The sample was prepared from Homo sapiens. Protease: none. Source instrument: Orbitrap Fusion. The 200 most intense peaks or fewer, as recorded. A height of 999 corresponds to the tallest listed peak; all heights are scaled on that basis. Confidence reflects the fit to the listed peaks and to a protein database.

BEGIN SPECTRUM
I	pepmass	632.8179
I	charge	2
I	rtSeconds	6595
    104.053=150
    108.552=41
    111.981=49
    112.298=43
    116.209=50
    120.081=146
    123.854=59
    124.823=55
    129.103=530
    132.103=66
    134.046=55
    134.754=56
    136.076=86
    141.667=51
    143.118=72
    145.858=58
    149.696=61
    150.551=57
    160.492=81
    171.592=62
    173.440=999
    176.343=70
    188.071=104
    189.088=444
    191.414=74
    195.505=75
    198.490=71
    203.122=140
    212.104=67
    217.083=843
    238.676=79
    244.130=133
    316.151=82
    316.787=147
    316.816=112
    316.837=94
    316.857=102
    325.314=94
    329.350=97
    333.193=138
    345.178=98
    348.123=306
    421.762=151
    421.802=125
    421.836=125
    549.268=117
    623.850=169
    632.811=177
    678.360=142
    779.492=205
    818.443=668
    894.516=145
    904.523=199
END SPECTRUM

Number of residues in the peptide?
It has 11 residues.

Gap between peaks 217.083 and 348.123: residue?
Subtraction gives 131.040, which matches the residue mass of methionine (M) (131.040).

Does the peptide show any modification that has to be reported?
No, none to report.

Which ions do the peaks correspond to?
217.083 → b2
818.443 → y7
189.088 → a2
348.123 → b3
104.053 → imm(M)
333.193 → y2
549.268 → y4
345.178 → internal-TDK
316.151 → internal-VTD

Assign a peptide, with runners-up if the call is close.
{"SEMVAVVTDKW": 0.99}

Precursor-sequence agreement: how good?
Calculated m/z 632.8157 implies an error of +3.4 ppm.

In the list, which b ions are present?
b2 and b3.